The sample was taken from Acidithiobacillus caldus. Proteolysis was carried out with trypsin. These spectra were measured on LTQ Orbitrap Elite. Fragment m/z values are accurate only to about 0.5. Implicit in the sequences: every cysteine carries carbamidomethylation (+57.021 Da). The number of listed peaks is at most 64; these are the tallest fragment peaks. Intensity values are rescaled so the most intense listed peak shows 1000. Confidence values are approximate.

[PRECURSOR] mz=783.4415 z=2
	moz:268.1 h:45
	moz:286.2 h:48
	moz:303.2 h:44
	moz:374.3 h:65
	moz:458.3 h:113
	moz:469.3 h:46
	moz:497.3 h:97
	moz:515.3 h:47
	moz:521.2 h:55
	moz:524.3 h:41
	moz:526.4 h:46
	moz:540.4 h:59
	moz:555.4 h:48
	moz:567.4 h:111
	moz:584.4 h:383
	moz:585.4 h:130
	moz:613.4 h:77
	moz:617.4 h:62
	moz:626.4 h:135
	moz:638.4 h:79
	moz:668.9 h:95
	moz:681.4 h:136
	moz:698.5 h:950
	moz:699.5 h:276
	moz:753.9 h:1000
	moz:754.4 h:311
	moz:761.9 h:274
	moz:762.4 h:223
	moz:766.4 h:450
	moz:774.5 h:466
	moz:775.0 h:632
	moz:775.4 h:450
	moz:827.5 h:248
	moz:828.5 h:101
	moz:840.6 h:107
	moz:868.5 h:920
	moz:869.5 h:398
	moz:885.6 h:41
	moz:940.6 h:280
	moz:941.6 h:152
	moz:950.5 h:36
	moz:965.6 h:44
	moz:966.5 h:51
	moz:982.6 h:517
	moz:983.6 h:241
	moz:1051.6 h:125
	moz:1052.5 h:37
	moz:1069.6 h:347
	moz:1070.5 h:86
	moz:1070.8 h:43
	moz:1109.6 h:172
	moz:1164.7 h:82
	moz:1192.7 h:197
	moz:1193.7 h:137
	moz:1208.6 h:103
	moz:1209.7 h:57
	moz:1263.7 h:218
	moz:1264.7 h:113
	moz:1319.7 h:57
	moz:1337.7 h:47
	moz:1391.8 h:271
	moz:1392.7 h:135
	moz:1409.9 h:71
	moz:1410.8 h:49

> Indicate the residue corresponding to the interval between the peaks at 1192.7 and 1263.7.
Spacing 71.0 -> alanine (A), residue mass 71.0.

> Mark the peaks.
{"y2": 303.2, "y3": 374.3, "y5": 584.4, "y6": 698.5, "y7": 827.5, "y8": 940.6, "y9": 1069.6, "y10^2+": 613.4, "b4": 497.3, "b5": 626.4, "b7": 868.5, "b8": 982.6, "b9^2+": 540.4, "b10": 1192.7, "b11": 1263.7, "b12": 1391.8, "y2-NH3": 286.2, "y5-NH3": 567.4, "y6-NH3": 681.4, "y9-H2O^2+": 526.4, "y10-NH3": 1208.6, "b8-NH3": 965.6, "a7": 840.6, "a10": 1164.7, "y9-H2O or a9": 1051.6, "precursor-H2O^2+": 774.5, "y5 M+1": 585.4, "y6 M+1": 699.5, "y7 M+1": 828.5, "b7 M+1": 869.5, "y8 M+1": 941.6, "b8 M+1": 983.6, "y9 M+1": 1070.5, "b10 M+1": 1193.7, "y10-NH3 M+1": 1209.7, "b11 M+1": 1264.7, "b12 M+1": 1392.7}

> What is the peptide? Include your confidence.
VIQREIENPLAQR
Posterior probability: 99%

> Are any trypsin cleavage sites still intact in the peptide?
Uncut after R4; total 1.

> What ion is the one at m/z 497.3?
m/z 497.3, ion b4, the first 4 residues (VIQR), charge 1+.